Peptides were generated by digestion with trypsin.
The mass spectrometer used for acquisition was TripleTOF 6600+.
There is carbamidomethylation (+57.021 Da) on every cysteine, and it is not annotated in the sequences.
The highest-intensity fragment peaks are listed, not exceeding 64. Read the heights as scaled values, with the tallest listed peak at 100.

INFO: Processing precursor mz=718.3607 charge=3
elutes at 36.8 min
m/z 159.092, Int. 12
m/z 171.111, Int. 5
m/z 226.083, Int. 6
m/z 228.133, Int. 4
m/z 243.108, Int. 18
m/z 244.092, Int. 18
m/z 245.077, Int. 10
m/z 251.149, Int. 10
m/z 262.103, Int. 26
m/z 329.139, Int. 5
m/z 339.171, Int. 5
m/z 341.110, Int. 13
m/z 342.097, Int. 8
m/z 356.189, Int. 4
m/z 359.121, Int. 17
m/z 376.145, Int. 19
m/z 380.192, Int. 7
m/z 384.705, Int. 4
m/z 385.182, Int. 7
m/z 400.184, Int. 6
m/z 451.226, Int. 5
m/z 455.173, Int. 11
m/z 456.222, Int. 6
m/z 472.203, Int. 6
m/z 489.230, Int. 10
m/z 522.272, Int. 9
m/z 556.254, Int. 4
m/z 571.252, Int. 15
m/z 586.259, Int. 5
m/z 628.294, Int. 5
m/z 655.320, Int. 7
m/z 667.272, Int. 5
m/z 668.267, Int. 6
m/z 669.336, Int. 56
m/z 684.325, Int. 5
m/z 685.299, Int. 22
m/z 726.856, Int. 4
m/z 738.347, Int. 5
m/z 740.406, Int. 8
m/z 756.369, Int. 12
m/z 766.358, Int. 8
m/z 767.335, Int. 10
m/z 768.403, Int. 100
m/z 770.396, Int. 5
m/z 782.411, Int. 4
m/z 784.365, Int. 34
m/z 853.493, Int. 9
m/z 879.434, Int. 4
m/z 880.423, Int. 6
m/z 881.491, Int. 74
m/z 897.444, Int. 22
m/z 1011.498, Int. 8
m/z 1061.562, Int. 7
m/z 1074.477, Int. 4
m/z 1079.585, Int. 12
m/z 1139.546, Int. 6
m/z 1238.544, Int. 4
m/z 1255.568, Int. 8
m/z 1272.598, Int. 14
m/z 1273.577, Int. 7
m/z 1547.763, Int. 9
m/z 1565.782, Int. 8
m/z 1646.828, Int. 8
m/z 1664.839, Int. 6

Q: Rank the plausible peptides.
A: IHEAAFVLPTWADNVLNQD 99%

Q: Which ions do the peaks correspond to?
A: y2 +QD = 262.103; y3 +N = 376.145; y4 +L = 489.230; y9 = 1074.477; y11 +PT = 1272.598; b2 +IH = 251.149; b3 +E = 380.192; b4 +A = 451.226; b5 +A = 522.272; b6 +F = 669.336; b7 +V = 768.403; b7++ = 384.705; b8 +L = 881.491; b10 +PT = 1079.585; b14 = 1565.782; b15 +V = 1664.839; y2-H2O = 244.092; y2-NH3 = 245.077; y3-NH3 = 359.121; y4-NH3 = 472.203; y6-H2O = 684.325; y11-NH3 = 1255.568; y18-H2O++ = 1011.498; b10-H2O = 1061.562; b14-H2O = 1547.763; b15-H2O = 1646.828; a7 = 740.406; a8 = 853.493; int. LN = 228.133; int. NQ = 243.108; int. ADNV = 400.184; int. PTWA = 456.222; int. PTWAD = 571.252; immonium W = 159.092

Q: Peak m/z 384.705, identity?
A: m/z: 384.705 | Ion: b7++ | Description: the first 7 residues (IHEAAFV), charge 2+

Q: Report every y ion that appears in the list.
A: y2, y3, y4, y9 and y11.